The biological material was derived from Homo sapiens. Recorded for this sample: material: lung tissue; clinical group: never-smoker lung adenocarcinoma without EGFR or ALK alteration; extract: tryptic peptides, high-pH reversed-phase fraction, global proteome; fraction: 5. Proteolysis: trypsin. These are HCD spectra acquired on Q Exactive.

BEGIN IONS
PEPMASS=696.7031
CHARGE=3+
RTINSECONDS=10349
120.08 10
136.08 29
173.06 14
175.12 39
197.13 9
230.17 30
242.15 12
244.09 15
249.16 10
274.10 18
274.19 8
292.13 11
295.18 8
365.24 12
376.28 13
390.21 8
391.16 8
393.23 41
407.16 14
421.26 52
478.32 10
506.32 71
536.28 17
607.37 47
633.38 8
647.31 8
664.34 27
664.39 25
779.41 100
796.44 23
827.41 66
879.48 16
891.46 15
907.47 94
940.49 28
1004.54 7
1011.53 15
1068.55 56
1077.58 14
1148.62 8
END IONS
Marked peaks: 175.12 is y1 +R; 274.19 is y2 +V; 421.26 is y3 +F; 536.28 is y4 +D; 664.34 is y5 +Q; 827.41 is y6 +Y; 940.49 is y7 +L; 1011.53 is y8 +A; 1068.55 is y9 +G; 393.23 is b1 +[TMT6plex]-Y; 506.32 is b2 +I; 607.37 is b3 +T; 664.39 is b4 +G; 779.41 is b5 +D; 907.47 is b6 +Q; 1077.58 is b8 +LG; 1148.62 is b9 +A; 647.31 is y5-NH3; 365.24 is a1; 478.32 is a2; 879.48 is a6; 173.06 is int. GD; 242.15 is int. QL; 244.09 is int. DQ; 274.10 is int. TGD; 292.13 is int. YQ; 391.16 is int. QDF; 407.16 is int. YQD; 120.08 is F immonium; 136.08 is Y immonium; 230.17 is cleaved tag
Possible sequences:
* [TMT6plex]-YITGDQLGALYQDFVR | 0.99
Modified residues: a TMT 6/10/11-plex tag on the N-terminus | Elemental formula: C93[13C]4H147N22[15N]O28 | Mass error: -0.8 ppm | Explained intensity: 90% | Backbone bonds with an ion: 15 of 15 | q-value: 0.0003 | Protein: Gamma-enolase (ENO2, P09104) | Position in protein: 270-285 | Organism: Homo sapiens | Precursor neutral mass: 2087.087 Da | Residues whose order the peaks leave open: none